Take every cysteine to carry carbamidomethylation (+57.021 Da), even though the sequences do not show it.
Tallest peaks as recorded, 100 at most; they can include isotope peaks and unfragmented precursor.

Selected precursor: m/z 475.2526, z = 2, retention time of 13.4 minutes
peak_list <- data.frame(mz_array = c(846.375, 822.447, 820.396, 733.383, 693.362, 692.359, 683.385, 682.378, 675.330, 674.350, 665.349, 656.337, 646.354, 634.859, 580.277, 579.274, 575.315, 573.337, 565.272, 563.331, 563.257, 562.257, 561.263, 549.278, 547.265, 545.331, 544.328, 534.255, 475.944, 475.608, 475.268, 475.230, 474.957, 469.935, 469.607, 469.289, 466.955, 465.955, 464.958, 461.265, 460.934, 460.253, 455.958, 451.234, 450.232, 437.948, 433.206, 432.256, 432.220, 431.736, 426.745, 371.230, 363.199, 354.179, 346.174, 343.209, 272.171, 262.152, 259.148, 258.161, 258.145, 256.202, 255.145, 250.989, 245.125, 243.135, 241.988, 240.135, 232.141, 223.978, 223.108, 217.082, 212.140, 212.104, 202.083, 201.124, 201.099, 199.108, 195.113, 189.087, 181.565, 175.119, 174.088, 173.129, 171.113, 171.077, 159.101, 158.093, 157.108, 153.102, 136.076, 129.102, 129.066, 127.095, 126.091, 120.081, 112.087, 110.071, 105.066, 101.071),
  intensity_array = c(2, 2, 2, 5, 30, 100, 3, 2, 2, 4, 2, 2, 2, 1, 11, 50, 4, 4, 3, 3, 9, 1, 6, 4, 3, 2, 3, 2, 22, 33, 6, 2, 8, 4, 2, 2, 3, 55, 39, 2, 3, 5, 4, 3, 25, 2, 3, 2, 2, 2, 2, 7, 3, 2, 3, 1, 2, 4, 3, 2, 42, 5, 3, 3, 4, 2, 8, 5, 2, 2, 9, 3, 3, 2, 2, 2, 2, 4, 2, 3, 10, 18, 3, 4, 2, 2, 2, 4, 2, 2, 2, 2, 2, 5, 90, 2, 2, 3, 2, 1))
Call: SK[+42.0106]LESTSR
Assignment confidence: almost certain
Runners-up: n/a
Molecular formula: C38H68N12O16 | Calculated monoisotopic mass: 948.4876 Da | Explained intensity: 56% | Backbone bonds with an ion: 7 of 7 | From protein: Exocyst complex component SEC15 (SEC15, P22224) | Position in protein: 608-615 | Observed mass: 948.491 Da
Fragment assignments: immonium R-NH3 (112.087) | immonium K(ac)-NH3 (126.091) | immonium K(ac)-NH3+i (127.095) | y1-H2O (157.108) | y1-NH3 (158.093) | int. ST-H2O (171.077) | y1 (175.119) | int. ST (189.087) | int. ES (217.082) | b2-H2O (240.135) | int. LE (243.135) | y2-NH3 (245.125) | b2 (258.145) | b2+i (259.148) | y2 (262.152) | y3-NH3 (346.174) | y3 (363.199) | b3 (371.230) | y7^2 (431.736) | y4-H2O (432.220) | y4-NH3 (433.206) | y4 (450.232) | y4+i (451.234) | y5-H2O (561.263) | y5 (579.274) | y5+i (580.277) | y6-H2O (674.350) | y6-NH3 (675.330) | y6 (692.359) | y6+i (693.362)

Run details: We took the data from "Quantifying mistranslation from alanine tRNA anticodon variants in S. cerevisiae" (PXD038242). Origin (species): Saccharomyces cerevisiae. The sample: material: cells; medium: medium lacking leucine and uracil. The proteins were cleaved with trypsin. Mass spectrometer: Orbitrap Eclipse. Fragmentation method: HCD.